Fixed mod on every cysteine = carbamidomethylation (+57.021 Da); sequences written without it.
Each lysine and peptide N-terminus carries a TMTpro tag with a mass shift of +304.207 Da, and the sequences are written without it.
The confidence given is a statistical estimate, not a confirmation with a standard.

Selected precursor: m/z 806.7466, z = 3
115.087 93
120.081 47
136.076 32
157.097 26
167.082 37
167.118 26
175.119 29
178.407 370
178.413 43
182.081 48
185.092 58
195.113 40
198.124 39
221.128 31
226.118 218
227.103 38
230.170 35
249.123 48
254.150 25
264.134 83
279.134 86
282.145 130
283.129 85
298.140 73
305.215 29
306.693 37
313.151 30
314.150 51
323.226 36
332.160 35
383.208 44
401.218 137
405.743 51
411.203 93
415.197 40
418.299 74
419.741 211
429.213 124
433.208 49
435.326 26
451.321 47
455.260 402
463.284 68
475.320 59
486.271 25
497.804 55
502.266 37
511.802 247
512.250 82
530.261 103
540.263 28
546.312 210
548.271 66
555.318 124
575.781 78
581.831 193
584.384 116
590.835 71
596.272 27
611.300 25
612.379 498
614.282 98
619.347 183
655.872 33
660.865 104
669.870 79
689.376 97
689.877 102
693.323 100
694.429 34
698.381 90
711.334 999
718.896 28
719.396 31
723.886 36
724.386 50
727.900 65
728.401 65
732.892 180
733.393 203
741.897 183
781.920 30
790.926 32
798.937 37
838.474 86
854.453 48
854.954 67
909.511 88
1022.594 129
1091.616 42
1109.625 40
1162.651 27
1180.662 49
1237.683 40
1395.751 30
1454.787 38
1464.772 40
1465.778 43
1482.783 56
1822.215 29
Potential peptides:
1. LGHPEALSAGTGSPQPPSFTY	0.99
PTMs: only the fixed ones | Chemical formula: C103[13C]7H165N25[15N]2O34 | Calculated monoisotopic mass: 2417.2188 Da | Precursor mass error: -0.3 ppm | Matched intensity: 77% | Bond coverage: 16 of 20 | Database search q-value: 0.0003 | Protein's organism: Homo sapiens | Termini: one end was not made by the enzyme
Labelled peaks: 182.081 -> y1, 283.129 -> y2, 614.282 -> y5, 711.334 -> y6, 418.299 -> b1, 475.320 -> b2, 612.379 -> b3, 306.693 -> b3 2+, 838.474 -> b5, 419.741 -> b5 2+, 909.511 -> b6, 455.260 -> b6 2+, 1022.594 -> b7, 511.802 -> b7 2+, 1109.625 -> b8, 555.318 -> b8 2+, 1180.662 -> b9, 590.835 -> b9 2+, 1237.683 -> b10, 619.347 -> b10 2+, 669.870 -> b11 2+, 1395.751 -> b12, 698.381 -> b12 2+, 1482.783 -> b13, 741.897 -> b13 2+, 854.453 -> b15 2+, 596.272 -> y5-H2O, 693.323 -> y6-H2O, 1091.616 -> b8-H2O, 546.312 -> b8-H2O 2+, 1162.651 -> b9-H2O, 581.831 -> b9-H2O 2+, 660.865 -> b11-H2O 2+, 689.376 -> b12-H2O 2+, 1464.772 -> b13-H2O, 732.892 -> b13-H2O 2+, 584.384 -> a3, 1454.787 -> a13, 157.097 -> internal-SP-CO, 167.082 -> internal-SP-H2O, 167.118 -> internal-PP-CO, 185.092 -> internal-SP, 195.113 -> internal-PP, 198.124 -> internal-PQ-CO, 221.128 -> internal-FT-CO, 226.118 -> internal-PQ, 227.103 -> internal-PE, 249.123 -> internal-FT, 264.134 -> internal-PPS-H2O, 282.145 -> internal-PPS, 298.140 -> internal-PEA, 313.151 -> internal-SPQ, 314.150 -> internal-PSF-H2O, 332.160 -> internal-PSF, 429.213 -> internal-PPSF, 433.208 -> internal-PSFT, 530.261 -> internal-PPSFT, 120.081 -> immonium F, 136.076 -> immonium Y, 305.215 -> cleaved tag, 689.877 -> b12-H2O 2+ 13C, 733.393 -> b13-H2O 2+ 13C, 854.954 -> b15 2+ 13C, 1465.778 -> b13-H2O 13C

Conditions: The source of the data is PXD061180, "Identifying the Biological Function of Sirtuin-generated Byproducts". Organism of origin: Homo sapiens. Conditions of this sample: strain: HCT116; material: cell lysate; extract: soluble fraction after 48-58 °C heat gradient; multiplexed treatments: water control, O-acetyl-ADP-ribose, ADP-ribose, nicotinamide, NAD, AMP (1 mM each). Protein digestion was performed with trypsin. Precursors were fragmented using HCD; instrument: Orbitrap Fusion Lumos.